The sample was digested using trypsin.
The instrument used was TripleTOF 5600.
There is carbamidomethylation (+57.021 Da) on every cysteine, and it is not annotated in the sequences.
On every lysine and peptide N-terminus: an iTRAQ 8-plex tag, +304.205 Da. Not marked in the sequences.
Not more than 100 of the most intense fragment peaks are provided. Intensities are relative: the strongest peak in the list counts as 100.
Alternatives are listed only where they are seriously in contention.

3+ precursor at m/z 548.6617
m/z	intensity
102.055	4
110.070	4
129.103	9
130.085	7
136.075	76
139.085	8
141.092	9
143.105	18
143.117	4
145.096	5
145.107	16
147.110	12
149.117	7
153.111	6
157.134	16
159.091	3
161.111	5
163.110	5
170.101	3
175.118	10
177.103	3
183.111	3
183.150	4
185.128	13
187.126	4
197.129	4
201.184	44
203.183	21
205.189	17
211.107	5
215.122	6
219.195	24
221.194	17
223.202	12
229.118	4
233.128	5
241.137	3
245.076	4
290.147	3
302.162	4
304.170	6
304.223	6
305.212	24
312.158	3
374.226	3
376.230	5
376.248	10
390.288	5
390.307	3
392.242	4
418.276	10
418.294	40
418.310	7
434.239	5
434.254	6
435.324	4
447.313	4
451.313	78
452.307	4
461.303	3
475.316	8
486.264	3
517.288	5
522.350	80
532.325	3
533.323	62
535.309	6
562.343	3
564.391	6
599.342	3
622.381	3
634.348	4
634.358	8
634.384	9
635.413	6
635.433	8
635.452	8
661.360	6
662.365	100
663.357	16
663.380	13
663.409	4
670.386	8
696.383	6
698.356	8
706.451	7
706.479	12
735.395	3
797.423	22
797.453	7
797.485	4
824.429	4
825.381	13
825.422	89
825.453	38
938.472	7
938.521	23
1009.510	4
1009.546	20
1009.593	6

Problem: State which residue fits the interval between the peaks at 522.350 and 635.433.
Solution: Between the peaks lies a gap of 113.083, matching leucine or isoleucine (L/I), for which the residue mass is 113.084.

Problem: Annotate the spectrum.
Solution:
* 451.313 = y1
* 522.350 = y2
* 635.433 = y3
* 706.479 = y4
* 418.294 = b1
* 533.323 = b2
* 662.365 = b3
* 825.422 = b4
* 938.521 = b5
* 1009.546 = b6
* 390.307 = a1
* 634.358 = a3
* 157.134 = int(IA-CO)
* 185.128 = int(IA)
* 245.076 = int(DE)
* 102.055 = E immonium
* 136.075 = Y immonium
* 305.212 = whole tag

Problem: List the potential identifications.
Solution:
  LDEYIAIAK [99%]

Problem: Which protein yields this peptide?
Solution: REST corepressor 3 (RCOR3, A0ABI7W8L0), residues 235 to 243; the same sequence is also encoded elsewhere (other genes: 1).

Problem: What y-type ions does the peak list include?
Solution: y1, y2, y3 and y4.

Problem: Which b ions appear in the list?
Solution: b1, b2, b3, b4, b5 and b6.